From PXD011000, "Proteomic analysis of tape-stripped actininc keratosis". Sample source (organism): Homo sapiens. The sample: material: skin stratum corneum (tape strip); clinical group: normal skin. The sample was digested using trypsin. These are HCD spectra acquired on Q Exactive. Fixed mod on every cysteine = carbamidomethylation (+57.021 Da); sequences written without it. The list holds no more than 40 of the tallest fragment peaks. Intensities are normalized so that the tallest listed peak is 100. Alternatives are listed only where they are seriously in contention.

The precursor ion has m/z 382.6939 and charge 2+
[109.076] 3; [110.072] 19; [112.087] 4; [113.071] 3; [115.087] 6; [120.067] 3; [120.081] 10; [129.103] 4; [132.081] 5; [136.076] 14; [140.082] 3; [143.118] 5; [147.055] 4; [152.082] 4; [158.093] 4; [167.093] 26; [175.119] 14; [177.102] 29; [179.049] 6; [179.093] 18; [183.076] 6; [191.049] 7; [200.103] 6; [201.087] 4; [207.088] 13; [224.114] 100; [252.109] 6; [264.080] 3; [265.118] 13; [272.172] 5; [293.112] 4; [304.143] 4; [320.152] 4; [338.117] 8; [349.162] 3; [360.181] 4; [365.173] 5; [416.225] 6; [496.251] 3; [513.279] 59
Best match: no reliable match
Measured neutral mass: 763.373 Da